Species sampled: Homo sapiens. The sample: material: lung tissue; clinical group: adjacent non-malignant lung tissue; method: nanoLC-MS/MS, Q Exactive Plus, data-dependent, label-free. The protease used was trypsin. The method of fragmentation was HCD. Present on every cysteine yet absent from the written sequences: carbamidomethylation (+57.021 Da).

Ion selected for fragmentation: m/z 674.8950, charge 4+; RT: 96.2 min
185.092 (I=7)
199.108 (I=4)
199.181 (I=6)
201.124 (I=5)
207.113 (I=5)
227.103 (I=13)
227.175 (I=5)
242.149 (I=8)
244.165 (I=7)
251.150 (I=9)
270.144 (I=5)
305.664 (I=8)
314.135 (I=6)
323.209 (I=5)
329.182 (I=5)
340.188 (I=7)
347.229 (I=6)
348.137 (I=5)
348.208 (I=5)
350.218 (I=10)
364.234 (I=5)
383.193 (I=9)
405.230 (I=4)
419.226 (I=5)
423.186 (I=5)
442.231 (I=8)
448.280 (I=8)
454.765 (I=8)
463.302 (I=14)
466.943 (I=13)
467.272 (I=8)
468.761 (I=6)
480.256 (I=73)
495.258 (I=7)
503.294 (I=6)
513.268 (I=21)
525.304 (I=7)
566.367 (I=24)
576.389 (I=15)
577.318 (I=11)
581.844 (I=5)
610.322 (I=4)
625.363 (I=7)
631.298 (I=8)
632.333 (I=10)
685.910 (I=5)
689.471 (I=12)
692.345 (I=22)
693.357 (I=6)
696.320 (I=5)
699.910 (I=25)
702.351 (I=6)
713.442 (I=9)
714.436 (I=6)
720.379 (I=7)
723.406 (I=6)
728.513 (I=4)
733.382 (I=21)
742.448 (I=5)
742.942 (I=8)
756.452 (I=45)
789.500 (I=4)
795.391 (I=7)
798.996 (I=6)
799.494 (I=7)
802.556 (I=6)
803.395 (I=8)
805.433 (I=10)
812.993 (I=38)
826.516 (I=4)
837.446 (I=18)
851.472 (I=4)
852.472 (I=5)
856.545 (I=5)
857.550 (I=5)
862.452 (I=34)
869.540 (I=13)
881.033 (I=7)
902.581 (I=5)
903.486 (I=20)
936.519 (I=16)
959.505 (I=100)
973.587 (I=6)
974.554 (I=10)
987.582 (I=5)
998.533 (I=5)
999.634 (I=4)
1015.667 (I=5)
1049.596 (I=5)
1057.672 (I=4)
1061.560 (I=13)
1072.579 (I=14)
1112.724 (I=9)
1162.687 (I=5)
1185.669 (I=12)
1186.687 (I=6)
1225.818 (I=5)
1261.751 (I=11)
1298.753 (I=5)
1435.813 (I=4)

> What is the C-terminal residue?
K, lysine.

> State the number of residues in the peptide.
It contains 26 residues.

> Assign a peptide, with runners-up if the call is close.
SPEKAPLGGVILVHLIIPGLN[Deamidated]ETTVK (near certain, 99%)

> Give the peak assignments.
347.229: y3
448.280: y4
577.318: y5
692.345: y6
805.433: y7
862.452: y8
959.505: y9
480.256: y9++
1072.579: y10
1185.669: y11
1298.753: y12
1435.813: y13
881.033: y16++
987.582: y19++
185.092: b2
314.135: b3
442.231: b4
513.268: b5
610.322: b6
305.664: b6++
723.406: b7
837.446: b9
419.226: b9++
936.519: b10
468.761: b10++
1049.596: b11
525.304: b11++
1162.687: b12
581.844: b12++
1261.751: b13
699.910: b14++
466.943: b14+++
756.452: b15++
812.993: b16++
869.540: b17++
495.258: b5-H2O
199.108: int. PE-CO
199.181: int. IL-CO
201.124: int. TV
227.103: int. PE
227.175: int. IL
251.150: int. HL
329.182: int. EKA
350.218: int. LVH
364.234: int. HLI
383.193: int. PGLN[Deamidated]
463.302: int. ILVH

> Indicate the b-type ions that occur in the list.
b2, b3, b4, b5, b6, b7, b9, b10, b11, b12, b13, b14, b15, b16 and b17.